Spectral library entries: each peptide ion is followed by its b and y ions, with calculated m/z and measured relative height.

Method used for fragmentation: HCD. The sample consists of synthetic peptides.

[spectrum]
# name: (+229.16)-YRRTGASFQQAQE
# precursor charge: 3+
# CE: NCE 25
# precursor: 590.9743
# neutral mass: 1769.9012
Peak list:
148.060(24) "y1",276.119(21) "y2",347.156(6) "y3",584.825(3) "b8++"
648.854(21) "b9++",712.883(47) "b10++",748.402(100) "b11++",812.431(44) "b12++"

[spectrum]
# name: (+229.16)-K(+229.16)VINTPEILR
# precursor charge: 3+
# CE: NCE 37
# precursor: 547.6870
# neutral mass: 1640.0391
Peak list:
175.119(70) "y1",288.203(5) "y2",294.218(29) "b1++",314.195(5) "y5++"
343.752(37) "b2++",400.294(28) "b3++",401.287(27) "y3",457.315(34) "b4++"
507.839(51) "b5++",530.330(4) "y4",556.366(1) "b6++",587.428(6) "b1"
620.887(100) "b7++",627.382(27) "y5",677.429(25) "b8++",686.497(3) "b2"
728.430(10) "y6",733.971(12) "b9++",842.473(22) "y7",913.624(3) "b4"
955.557(12) "y8",1014.671(3) "b5",1054.625(9) "y9",1240.767(2) "b7"

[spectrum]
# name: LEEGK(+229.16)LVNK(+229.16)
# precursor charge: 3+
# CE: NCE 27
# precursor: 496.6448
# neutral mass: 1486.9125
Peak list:
243.134(24) "b2",372.177(4) "b3",376.276(25) "y1",393.732(21) "b5++"
450.274(15) "b6++",490.319(100) "y2",499.808(11) "b7++",558.879(21) "y6++"
589.387(31) "y3",623.400(50) "y7++",687.922(11) "y8++",702.471(12) "y4"
786.456(4) "b5"

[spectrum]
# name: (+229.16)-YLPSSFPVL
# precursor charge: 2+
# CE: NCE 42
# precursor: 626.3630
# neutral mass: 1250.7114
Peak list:
132.102(2) "y1",231.170(10) "y2",328.223(17) "y3",393.234(63) "b1"
506.318(100) "b2",603.370(3) "b3",690.402(18) "b4",777.434(53) "b5"
924.503(16) "b6"

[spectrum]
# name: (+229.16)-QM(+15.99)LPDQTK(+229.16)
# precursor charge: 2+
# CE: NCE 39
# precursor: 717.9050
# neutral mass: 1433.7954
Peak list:
358.229(97) "b1",376.276(56) "y1",409.234(6) "y5++",477.323(26) "y2"
505.264(41) "b2",605.382(85) "y3",618.348(21) "b3",720.409(9) "y4"
817.462(100) "y5",830.428(12) "b5",930.546(15) "y6",1077.581(3) "y7"